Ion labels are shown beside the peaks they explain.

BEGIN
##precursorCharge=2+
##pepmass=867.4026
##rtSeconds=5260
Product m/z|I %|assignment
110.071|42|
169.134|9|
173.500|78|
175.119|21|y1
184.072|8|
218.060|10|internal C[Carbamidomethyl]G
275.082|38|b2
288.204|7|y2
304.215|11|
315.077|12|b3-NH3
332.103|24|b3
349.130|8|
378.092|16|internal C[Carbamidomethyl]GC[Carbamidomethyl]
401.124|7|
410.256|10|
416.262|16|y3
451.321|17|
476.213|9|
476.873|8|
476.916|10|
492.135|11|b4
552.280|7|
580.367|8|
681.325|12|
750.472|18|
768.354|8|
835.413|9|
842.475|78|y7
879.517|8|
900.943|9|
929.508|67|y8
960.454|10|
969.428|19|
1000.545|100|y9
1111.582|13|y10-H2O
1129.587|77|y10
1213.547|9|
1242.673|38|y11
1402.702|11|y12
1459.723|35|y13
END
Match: NC[Carbamidomethyl]GC[Carbamidomethyl]LEASPSLEQLR (secure, 99%)
Modified residues: carbamidomethylation on C2 and carbamidomethylation on C4 | Elemental formula: C69H116N22O26S2 | Theoretical neutral mass: 1732.7873 Da | Matched intensity: 63% | Cleavages seen: 10 of 14 | From protein: Arginine--tRNA ligase, cytoplasmic (Rars1, Q9D0I9) | Location: 31-45 | Neutral mass: 1732.791 Da | Order taken from the database: N1-C2, P9-E12

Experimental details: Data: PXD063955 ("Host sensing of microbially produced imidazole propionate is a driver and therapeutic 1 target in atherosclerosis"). The sample was sourced from Mus musculus. Protein digestion was performed with trypsin. The peptide ions were fragmented by HCD; the mass spectrometer was Orbitrap Fusion.